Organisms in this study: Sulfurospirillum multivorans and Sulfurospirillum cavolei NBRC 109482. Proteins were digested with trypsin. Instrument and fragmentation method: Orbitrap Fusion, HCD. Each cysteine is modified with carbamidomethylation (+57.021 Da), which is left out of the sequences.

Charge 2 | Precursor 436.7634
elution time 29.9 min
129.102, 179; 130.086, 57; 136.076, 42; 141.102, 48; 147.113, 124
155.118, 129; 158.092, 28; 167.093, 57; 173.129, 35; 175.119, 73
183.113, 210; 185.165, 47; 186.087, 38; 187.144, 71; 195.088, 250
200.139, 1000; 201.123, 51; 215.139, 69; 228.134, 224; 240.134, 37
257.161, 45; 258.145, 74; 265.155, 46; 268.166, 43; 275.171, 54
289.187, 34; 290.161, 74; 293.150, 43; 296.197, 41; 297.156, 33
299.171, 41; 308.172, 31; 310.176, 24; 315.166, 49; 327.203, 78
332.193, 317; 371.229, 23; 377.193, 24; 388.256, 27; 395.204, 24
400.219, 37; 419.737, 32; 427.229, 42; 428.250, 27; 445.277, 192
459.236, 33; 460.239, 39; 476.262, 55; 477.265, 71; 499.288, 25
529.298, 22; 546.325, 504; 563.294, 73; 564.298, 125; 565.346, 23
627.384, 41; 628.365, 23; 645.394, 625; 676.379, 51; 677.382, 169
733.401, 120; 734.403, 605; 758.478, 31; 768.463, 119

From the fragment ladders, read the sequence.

The precursor appears at m/z 436.7634 with charge 2+; its neutral mass is 871.512 Da.

The y-ion series, read from the C-terminus, with a start of 19.018 (water plus a proton):
y1 147.113: +128.095 = K
y2 275.171: +128.058 = Q
y3 332.193: +57.022 = G
y4 445.277: +113.084 = L/I
y5 546.325: +101.048 = T
y6 645.394: +99.069 = V
y7 758.478: +113.084 = L/I
Beyond the last y ion, up to the whole peptide (MH+): 114.04 = N

b ladder, read from the N-terminal end, beginning with a proton (1.007):
b2 228.134: +227.127 = maybe A + R, or L/I + N, or Q + V; order not shown
b3 327.203: +99.069 = V
b4 428.250: +101.047 = T

The peptide matched here is NLVTLGQK; its mass is calculated as 871.513 Da. The steps do not tell L from I, so the letters chosen there are not shown by the ladders.

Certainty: near certain
Peak labels:
mz,ion
129.102,y1-H2O
130.086,y1-NH3
147.113,y1
158.092,internal GQ-CO
173.129,internal VT-CO
183.113,internal VT-H2O
186.087,internal GQ
187.144,internal TL-CO
200.139,a2
201.123,internal VT
215.139,internal TL
228.134,b2
257.161,y2-H2O
258.145,y2-NH3
265.155,y5-NH3++
275.171,y2
299.171,internal LGQ
310.176,b3-NH3
315.166,y3-NH3
327.203,b3
332.193,y3
371.229,y7-NH3++
400.219,internal TLGQ
428.250,b4
445.277,y4
529.298,y5-NH3
546.325,y5
627.384,y6-H2O
628.365,y6-NH3
645.394,y6
758.478,y7
Likely co-fragmented peptide: HGLSPFGR, charge 2, m/z 435.73; its peaks: y1 175.119, b2 195.088, b3 308.172, b4 395.204, y4 476.262, y5 563.294, y6 676.379, y7 733.401